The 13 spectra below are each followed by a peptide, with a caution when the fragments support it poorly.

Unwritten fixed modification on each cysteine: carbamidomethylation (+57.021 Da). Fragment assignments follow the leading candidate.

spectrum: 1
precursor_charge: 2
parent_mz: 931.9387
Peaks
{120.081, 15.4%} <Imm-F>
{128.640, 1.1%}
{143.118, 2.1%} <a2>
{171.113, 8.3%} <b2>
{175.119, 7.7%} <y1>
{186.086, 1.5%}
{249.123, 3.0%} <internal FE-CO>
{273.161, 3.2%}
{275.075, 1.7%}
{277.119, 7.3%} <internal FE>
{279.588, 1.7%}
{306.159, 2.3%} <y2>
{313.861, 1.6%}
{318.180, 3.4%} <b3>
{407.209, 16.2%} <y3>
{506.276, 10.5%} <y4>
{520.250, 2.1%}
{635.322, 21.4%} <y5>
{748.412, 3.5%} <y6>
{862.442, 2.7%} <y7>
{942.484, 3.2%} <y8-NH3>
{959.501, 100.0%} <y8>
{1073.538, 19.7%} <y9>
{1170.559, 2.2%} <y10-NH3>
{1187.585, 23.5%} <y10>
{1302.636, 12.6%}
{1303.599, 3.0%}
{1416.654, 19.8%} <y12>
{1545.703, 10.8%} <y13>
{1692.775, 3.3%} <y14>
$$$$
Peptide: VAFENDNNPNIEVTMR
Est. probability: 0.99

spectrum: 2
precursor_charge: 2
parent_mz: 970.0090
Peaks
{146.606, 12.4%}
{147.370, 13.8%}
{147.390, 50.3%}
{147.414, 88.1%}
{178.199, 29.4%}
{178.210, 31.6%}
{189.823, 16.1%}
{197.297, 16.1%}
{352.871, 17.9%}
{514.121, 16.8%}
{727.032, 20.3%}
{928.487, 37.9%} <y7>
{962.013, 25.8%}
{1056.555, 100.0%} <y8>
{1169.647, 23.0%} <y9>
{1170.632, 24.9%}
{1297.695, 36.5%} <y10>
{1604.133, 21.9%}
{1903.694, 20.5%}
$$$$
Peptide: KQQEQQIQLQQQQQR
Est. probability: 0.90

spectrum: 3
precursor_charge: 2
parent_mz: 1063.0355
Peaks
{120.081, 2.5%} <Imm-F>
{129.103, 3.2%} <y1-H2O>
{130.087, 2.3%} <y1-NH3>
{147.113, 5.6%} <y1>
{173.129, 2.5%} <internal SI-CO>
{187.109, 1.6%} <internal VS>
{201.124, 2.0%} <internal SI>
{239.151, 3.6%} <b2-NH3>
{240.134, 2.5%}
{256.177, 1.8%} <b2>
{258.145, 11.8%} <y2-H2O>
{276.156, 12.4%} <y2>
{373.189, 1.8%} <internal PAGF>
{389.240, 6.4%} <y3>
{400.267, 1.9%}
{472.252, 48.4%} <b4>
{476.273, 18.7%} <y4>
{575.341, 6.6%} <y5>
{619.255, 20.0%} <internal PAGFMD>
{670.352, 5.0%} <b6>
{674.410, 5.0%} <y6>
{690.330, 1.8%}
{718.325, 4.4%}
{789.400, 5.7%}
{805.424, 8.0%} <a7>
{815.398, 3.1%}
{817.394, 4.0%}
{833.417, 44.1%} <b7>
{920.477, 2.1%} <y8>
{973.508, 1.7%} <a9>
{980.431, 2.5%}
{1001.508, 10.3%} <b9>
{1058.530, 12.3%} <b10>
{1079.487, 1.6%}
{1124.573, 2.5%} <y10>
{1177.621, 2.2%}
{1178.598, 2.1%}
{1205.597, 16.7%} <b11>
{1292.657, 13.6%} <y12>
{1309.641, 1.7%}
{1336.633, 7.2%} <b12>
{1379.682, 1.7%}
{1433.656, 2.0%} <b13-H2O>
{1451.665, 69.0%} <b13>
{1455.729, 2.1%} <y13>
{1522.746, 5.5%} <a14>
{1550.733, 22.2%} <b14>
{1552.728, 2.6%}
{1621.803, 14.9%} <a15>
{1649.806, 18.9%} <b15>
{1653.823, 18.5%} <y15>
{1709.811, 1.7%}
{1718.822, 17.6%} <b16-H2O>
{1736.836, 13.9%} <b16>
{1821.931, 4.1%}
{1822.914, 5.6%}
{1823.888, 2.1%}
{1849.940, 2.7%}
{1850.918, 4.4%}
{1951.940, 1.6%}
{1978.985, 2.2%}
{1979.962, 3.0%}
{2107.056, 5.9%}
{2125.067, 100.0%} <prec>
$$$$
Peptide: VRTDPTYPAGFMDVVSIEK
Est. probability: 0.99

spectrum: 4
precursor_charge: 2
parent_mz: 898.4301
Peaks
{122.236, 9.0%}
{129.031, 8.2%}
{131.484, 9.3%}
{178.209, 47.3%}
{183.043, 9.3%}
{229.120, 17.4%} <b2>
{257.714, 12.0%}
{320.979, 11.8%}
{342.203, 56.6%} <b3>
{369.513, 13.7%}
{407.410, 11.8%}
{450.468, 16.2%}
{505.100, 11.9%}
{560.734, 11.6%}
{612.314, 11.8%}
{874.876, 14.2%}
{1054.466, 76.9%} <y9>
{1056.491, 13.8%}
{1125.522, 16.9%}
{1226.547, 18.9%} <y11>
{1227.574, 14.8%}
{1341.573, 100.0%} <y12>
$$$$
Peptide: LDILDTAGQEEFSAMR
Est. probability: 0.90

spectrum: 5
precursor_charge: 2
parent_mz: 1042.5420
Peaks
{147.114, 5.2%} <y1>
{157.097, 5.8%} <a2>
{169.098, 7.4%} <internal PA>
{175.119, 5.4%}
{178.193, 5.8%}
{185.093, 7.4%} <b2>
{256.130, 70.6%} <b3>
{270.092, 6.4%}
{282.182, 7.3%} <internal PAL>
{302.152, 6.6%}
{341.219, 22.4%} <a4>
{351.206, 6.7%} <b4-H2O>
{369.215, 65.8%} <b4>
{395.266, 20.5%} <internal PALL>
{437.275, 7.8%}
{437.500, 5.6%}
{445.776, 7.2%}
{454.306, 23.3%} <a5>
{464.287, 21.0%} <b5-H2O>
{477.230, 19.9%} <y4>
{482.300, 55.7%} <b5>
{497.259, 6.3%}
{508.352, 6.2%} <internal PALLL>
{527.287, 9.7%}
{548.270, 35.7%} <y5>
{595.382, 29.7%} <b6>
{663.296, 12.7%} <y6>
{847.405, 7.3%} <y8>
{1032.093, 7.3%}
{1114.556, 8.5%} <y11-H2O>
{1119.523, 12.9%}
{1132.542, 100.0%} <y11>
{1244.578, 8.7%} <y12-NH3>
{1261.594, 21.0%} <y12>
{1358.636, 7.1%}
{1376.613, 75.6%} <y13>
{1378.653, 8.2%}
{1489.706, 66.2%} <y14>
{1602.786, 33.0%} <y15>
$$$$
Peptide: SPALLLLDEPTSALDANSEK
Est. probability: 0.99

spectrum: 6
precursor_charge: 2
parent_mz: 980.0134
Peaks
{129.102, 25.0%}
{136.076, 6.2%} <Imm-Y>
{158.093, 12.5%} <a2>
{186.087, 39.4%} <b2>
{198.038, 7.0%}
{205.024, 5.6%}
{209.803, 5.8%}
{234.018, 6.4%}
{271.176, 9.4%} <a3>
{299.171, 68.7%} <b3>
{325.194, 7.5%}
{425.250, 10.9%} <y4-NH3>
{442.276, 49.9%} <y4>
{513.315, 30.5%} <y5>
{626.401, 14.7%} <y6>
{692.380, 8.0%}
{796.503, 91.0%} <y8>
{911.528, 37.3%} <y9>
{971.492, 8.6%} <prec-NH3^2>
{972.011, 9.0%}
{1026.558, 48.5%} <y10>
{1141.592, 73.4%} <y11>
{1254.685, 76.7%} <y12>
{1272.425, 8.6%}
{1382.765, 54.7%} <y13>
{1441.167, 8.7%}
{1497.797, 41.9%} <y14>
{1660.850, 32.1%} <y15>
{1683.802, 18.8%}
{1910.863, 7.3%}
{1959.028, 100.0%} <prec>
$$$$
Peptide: NALYDKLDDDGIIAPGIR
Est. probability: 0.99

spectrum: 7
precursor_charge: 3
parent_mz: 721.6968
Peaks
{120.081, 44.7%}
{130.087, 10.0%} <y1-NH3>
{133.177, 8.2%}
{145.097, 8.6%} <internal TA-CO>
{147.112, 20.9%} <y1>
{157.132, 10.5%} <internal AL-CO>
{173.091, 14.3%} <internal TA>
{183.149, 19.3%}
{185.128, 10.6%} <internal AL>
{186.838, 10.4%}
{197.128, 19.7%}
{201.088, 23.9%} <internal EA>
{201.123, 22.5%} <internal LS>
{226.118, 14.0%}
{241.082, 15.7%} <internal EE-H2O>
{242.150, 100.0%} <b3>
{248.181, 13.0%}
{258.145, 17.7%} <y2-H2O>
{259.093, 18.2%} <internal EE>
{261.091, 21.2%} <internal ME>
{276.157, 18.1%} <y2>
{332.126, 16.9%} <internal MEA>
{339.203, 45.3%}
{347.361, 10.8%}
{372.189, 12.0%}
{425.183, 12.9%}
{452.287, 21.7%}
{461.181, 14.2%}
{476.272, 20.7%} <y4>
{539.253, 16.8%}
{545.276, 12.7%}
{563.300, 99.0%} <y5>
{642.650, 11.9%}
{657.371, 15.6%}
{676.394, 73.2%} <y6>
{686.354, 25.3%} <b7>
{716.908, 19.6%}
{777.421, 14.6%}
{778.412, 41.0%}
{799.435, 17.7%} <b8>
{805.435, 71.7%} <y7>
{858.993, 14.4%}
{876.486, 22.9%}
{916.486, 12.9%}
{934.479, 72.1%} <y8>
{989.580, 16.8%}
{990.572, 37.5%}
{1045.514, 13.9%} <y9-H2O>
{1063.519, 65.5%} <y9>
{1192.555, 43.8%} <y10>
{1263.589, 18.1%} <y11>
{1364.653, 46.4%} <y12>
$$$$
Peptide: GALMEALLTAEEEELSTVEK
Est. probability: 0.99

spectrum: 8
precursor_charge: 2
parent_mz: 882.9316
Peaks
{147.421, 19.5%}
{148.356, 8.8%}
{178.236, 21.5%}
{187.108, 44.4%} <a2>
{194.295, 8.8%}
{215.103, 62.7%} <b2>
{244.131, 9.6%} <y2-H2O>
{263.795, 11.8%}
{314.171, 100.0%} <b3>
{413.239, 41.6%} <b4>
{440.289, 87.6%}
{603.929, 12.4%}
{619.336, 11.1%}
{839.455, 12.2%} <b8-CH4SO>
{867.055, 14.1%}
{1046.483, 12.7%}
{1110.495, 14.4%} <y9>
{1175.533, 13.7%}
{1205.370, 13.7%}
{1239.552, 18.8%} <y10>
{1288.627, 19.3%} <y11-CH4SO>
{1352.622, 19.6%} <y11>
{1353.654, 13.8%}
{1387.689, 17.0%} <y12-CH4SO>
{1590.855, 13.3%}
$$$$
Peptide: DVVVLETM[Oxidation]EDIDKDK
Est. probability: 0.90

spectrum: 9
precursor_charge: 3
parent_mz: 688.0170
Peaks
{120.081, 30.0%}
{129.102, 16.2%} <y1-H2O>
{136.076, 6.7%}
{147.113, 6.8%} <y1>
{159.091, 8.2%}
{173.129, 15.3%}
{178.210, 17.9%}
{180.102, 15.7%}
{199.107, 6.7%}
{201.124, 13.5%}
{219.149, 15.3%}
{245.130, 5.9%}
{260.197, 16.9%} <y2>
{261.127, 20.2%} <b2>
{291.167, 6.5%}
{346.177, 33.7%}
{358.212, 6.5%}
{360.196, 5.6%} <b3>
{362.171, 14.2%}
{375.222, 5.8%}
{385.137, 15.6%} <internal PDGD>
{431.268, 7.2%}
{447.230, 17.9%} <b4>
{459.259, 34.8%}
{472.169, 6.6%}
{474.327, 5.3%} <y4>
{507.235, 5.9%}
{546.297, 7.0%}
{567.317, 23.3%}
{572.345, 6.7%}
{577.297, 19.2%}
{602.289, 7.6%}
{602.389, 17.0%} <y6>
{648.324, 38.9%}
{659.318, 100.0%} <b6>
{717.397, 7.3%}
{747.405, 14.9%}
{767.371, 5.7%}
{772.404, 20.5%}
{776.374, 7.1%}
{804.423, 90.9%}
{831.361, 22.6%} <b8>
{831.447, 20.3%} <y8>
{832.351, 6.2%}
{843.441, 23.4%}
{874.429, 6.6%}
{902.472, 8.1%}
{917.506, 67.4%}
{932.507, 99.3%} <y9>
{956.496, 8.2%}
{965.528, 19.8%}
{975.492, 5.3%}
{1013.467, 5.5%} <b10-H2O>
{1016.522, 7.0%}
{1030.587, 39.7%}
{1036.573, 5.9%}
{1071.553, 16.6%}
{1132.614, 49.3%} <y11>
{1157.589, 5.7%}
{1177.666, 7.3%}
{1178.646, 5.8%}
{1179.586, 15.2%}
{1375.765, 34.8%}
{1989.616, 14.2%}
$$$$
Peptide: LM[Oxidation]VSPDGDVTVTNDGATILK
Est. probability: 0.99

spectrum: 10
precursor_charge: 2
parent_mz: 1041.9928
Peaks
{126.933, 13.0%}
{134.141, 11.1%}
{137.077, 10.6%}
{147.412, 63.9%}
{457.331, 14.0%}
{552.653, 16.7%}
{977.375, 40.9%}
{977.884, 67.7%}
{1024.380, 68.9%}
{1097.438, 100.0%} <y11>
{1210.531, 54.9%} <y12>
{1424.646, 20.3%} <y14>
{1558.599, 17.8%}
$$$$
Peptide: ATTNGTITIIGGGDTATCCAK
Est. probability: 0.60

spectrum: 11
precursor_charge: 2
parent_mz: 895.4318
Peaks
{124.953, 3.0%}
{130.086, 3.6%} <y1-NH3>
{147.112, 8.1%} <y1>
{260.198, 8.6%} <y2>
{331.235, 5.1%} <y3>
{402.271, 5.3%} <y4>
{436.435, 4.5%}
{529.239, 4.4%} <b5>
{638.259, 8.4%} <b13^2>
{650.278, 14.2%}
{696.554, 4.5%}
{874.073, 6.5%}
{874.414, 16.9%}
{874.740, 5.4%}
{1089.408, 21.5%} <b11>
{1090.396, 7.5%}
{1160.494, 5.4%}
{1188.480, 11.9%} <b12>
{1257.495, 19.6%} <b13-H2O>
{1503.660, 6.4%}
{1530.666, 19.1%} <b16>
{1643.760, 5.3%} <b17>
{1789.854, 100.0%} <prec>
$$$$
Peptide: AARDDSDDEGGVSLAAIK
Est. probability: 0.90

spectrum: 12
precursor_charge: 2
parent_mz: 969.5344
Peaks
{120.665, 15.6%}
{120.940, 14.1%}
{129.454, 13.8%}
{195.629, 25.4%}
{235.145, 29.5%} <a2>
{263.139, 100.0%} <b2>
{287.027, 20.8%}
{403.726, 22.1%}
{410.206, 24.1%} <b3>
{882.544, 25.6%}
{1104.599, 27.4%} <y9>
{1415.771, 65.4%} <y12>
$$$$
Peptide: VYFLPITPEYVEQVIK
Est. probability: 0.90

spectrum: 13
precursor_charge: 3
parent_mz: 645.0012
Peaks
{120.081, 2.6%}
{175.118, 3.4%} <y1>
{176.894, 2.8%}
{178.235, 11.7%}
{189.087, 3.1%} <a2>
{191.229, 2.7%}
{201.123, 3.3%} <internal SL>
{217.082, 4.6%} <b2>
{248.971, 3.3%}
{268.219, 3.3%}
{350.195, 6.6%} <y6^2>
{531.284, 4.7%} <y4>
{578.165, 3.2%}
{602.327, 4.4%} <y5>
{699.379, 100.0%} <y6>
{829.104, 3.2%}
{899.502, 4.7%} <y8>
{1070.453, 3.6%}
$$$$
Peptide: SESLTSISSAASLPALNER
Est. probability: 0.90

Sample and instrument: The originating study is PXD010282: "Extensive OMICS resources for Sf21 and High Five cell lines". Species in the dataset: Spodoptera frugiperda and Trichoplusia ni. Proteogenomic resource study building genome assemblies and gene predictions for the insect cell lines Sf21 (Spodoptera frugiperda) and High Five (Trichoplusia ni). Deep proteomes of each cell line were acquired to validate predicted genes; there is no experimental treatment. Enzymatic digestion was performed using trypsin. Charge deconvolution was applied to those fragments whose charge was readable.